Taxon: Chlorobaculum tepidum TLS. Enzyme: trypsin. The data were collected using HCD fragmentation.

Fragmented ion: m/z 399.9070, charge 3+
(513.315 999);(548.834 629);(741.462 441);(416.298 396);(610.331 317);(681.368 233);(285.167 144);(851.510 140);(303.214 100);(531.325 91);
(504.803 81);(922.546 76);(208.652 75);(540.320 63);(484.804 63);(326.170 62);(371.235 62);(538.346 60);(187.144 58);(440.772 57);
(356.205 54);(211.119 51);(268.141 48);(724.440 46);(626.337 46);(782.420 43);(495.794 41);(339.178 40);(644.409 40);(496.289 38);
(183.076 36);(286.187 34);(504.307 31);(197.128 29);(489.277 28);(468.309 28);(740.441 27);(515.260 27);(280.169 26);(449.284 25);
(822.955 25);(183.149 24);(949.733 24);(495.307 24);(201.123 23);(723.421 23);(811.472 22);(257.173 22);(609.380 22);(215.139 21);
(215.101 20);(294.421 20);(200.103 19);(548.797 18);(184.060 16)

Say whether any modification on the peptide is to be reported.
Modifications to report: none.

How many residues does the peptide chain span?
The peptide is 11 residues long.

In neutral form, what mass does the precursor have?
M = (m/z − 1.00728) × 3 = 1196.699 Da.

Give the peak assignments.
303.214 [y2], 416.298 [y3], 208.652 [y3^2], 531.325 [y4], 644.409 [y5], 741.462 [y6], 371.235 [y6^2], 449.284 [y7^2], 484.804 [y8^2], 513.315 [y9^2], 548.834 [y10^2], 782.420 [b8], 286.187 [y2-17], 724.440 [y6-17], 440.772 [y7-17^2], 504.307 [y9-18^2], 504.803 [y9-17^2], 540.320 [y10-17^2], 200.103 [AGA internal], 285.167 [GAR internal], 326.170 [PID internal], 356.205 [AGAR internal]

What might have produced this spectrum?
TAGARPIDLKR
Probability: 99%